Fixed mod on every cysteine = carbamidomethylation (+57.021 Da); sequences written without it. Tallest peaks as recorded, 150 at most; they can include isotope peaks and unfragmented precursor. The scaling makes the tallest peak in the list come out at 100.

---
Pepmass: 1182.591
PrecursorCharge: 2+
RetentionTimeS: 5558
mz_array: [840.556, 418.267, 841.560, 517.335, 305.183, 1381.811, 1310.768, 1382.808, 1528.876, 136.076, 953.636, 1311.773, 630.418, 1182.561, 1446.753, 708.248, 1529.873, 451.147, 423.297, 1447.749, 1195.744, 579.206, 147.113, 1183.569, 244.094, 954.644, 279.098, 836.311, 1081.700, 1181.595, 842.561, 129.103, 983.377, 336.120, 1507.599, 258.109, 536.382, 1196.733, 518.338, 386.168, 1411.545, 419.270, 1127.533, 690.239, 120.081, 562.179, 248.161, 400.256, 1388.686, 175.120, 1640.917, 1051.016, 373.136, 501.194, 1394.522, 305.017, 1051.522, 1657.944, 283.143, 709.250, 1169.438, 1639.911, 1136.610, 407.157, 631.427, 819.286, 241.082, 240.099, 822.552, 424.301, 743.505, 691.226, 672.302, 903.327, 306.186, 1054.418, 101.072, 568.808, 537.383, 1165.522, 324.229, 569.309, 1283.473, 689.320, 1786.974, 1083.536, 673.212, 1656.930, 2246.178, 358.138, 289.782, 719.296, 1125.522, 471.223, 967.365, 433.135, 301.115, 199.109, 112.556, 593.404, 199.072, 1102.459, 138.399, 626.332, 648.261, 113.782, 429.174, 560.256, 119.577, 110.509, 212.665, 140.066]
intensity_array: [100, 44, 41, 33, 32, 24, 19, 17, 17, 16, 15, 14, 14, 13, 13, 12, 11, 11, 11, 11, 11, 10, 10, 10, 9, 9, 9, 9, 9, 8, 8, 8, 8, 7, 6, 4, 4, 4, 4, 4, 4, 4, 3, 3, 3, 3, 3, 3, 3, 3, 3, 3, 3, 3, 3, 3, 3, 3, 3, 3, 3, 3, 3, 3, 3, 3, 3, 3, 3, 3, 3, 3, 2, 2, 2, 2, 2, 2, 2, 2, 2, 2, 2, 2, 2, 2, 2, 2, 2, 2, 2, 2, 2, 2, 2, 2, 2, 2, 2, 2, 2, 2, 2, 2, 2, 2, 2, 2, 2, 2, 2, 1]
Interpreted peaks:
y1 +K: 147.113
y2 +T: 248.161
y3 +G: 305.183
y4 +I: 418.267
y5 +V: 517.335
y6 +L: 630.418
y7 +L: 743.505
y8 +P: 840.556
y9 +I: 953.636
y10 +Q: 1081.700
y11 +N: 1195.744
y12 +D: 1310.768
y13 +A: 1381.811
y14 +F: 1528.876
y15 +Q: 1656.930
b3 +GDY: 336.120
b4 +D: 451.147
b5 +Q: 579.206
b6 +E: 708.248
b7 +Q: 836.311
b8 +F: 983.377
b9 +A: 1054.418
b10 +D: 1169.438
b11 +N: 1283.473
b12 +Q: 1411.545
y1-H2O: 129.103
y4-H2O: 400.256
y8-H2O: 822.552
y15-NH3: 1639.911
b4-H2O: 433.135
b5-NH3: 562.179
b6-H2O: 690.239
b6-NH3: 691.226
b7-NH3: 819.286
b12-NH3: 1394.522
b13-NH3: 1507.599
int QE-H2O: 240.099
int DQ: 244.094
int QE: 258.109
int DY: 279.098
int ADN: 301.115
int IPL: 324.229
int DNQ: 358.138
int DQE: 373.136
int QEQ: 386.168
int YDQ: 407.157
int PLLV: 423.297
int ADNQ: 429.174
int DNQI: 471.223
int DQEQ: 501.194
int PLLVI: 536.382
int PLLVIG: 593.404
Imm-Q: 101.072
Imm-F: 120.081
Imm-Y: 136.076
y3 M+1: 306.186
y4 M+1: 419.270
int PLLV M+1: 424.301
y5 M+1: 518.338
int PLLVI M+1: 537.383
y6 M+1: 631.427
b6 M+1: 709.250
y8 M+1: 841.560
y8 M+2: 842.561
y9 M+1: 954.644
y12 M+1: 1311.773
y13 M+1: 1382.808
y14 M+1: 1529.873
y15-NH3 M+1: 1640.917
y15 M+1: 1657.944
Top hit: GDYDQEQFADNQIPLLVIGTK (confidence 99%)
Modifications: none
Formula: C105H162N26O36
Monoisotopic mass: 2363.1645 Da
Share of listed intensity explained: 83%
Organism: Homo sapiens

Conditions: organism=Homo sapiens. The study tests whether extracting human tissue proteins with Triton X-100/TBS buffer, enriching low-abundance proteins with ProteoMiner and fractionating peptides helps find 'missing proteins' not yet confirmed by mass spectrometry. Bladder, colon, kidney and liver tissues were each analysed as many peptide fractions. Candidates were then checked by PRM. Recorded for this sample: material: bladder tissue; method: LC-MS/MS, Q Exactive HF. Fragmentation = HCD.